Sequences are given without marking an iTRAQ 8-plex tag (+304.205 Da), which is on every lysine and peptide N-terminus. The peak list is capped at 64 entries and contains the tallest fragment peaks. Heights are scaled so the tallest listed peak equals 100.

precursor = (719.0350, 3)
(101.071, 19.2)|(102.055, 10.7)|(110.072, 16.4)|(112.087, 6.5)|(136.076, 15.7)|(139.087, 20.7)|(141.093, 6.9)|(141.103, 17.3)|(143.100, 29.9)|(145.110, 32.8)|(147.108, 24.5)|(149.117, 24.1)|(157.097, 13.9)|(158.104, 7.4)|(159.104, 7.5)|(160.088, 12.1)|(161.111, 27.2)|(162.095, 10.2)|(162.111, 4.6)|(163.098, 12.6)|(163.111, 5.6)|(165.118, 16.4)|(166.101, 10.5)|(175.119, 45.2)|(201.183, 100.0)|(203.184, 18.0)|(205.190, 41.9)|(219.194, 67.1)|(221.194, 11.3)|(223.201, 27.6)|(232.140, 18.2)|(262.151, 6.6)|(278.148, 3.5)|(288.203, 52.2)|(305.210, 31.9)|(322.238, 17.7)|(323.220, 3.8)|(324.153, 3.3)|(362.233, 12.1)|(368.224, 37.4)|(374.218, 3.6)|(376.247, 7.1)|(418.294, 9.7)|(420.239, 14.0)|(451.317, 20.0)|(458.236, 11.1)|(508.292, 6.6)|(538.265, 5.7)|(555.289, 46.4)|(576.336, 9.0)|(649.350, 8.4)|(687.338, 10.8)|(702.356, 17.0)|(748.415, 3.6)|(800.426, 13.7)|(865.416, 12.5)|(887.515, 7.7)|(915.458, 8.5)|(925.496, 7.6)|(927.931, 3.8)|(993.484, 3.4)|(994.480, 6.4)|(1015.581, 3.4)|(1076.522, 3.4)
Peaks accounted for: imm. Q = 101.071, imm. E = 102.055, imm. R-NH3 = 112.087, imm. Y = 136.076, y1+ = 175.119, y2+ = 232.140, y5++ = 278.148, cleaved tag = 305.210, y4+ = 458.236, b6++ = 508.292, y5-NH3+ = 538.265, y5+ = 555.289, b2+ = 576.336, y6+ = 702.356, y7+ = 865.416, y8+ = 993.484, b6+ = 1015.581, y9-CH4SO+ = 1076.522
Interpretation: RDTPLQM[Oxidation]QYFPPEGR
Conf.: 98%
Molecular formula: C88[13C]7H147N26[15N]O28S
Theoretical neutral mass: 2154.0835 Da
Precursor mass error: -0.1 ppm
Share of listed intensity explained: 25%
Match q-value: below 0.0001
Organism: Acanthochromis polyacanthus
Order taken from the database: R1-D2, T3-Q6, P12-E13

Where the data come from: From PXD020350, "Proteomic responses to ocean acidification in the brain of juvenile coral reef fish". Derived from Acanthochromis polyacanthus. Whole brain proteins from AllPrep flow-through, acetone precipitated, urea lysis, trypsin digestion, Sep-Pak desalting, iTRAQ 8-plex labelling of pooled samples, SCX fractionation into 15 fractions, nanoLC-MS/MS on Q Exactive HF, positive mode, top-10 HCD, three technical replicates. The sample: material: whole brain; time: juvenile, 5 weeks old; extract: protein, tryptic peptides, SCX fractionated; mixed channels: control and elevated CO2 (short-term, long-term, inter-generational) for sensitive and tolerant parental phenotypes. The protein sample was treated with trypsin for digestion. Data were collected on Q Exactive HF.